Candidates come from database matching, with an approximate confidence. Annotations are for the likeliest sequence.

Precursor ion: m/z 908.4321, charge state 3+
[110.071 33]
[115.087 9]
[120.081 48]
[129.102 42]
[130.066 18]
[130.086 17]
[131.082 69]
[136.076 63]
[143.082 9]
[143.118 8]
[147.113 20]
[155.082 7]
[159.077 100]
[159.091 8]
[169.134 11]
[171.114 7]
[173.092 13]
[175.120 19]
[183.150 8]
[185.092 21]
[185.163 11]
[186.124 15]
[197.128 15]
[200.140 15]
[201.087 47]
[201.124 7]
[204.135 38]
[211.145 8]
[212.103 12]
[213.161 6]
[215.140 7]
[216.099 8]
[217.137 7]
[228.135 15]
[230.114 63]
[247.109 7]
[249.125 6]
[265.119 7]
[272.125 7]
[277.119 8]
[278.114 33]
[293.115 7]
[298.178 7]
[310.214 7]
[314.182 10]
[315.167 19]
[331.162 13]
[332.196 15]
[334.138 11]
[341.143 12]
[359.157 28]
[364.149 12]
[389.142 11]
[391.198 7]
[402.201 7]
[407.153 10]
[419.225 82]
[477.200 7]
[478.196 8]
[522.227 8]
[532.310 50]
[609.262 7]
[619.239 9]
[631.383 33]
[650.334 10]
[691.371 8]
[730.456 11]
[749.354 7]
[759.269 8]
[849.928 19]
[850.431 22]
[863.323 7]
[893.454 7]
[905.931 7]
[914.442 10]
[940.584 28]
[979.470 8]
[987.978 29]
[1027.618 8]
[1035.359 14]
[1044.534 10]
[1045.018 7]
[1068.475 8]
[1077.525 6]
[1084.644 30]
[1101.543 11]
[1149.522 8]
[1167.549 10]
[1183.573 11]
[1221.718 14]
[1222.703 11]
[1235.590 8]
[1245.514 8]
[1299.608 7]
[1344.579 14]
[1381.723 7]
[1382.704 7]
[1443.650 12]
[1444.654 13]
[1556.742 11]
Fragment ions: y1 = 147.113, y2 = 204.135, y3 = 332.196, y4 = 419.225, y5 = 532.310, y6 = 631.383, y7 = 730.456, y9 = 940.584, y10 = 1027.618, y11 = 1084.644, y12 = 1221.718, y13 = 1381.723, y13++ = 691.371, y16++ = 849.928, y17++ = 914.442, y18++ = 987.978, y19++ = 1044.534, y20++ = 1101.543, b2 = 159.077, b3 = 230.114, b4 = 359.157, b5 = 522.227, b7 = 749.354, y1-H2O = 129.102, y1-NH3 = 130.086, y2-H2O = 186.124, y3-H2O = 314.182, y3-NH3 = 315.167, y4-NH3 = 402.201, y17-NH3++ = 905.931, y18-NH3++ = 979.470, b3-H2O = 212.103, b4-H2O = 341.143, b6-NH3 = 619.239, a2 = 131.082, a4 = 331.162, internal AA-CO = 115.087, internal AA = 143.082, internal AE-CO = 173.092, internal PL-CO = 183.150, internal SP = 185.092, internal LV-CO = 185.163, internal NI-CO = 200.140, internal AE = 201.087, internal IS = 201.124, internal PL = 211.145, internal LV = 213.161, internal SQ = 216.099, internal NI = 228.135, internal FE-CO = 249.125, internal EY-CO = 265.119, internal AAE = 272.125, internal FE = 277.119, internal YN = 278.114, internal EY = 293.115, internal SPL = 298.178, internal PLV = 310.214, internal FEG = 334.138, internal AEY = 364.149, internal YNI = 391.198, internal AEYN = 478.196, imm. H = 110.071, imm. F = 120.081, imm. Y = 136.076, y16++ iso1 = 850.431
Shortlist:
  SAAEYNIFEGMEC(cam)HGSPLVVISQGK (high, 99%)
Mods: carbamidomethylation on C13
Monoisotopic mass: 2722.2731 Da
Cleavages seen: 20 of 24
Neutral mass: 2722.274 Da
Order not fixed by the main ion series: S1-A2, G10-E12, P17-L18

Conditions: Organism(s): Oryctolagus cuniculus. Sample details: material: brain-derived extracellular vesicles. Cleaved with trypsin. Source instrument: Orbitrap Exploris 240.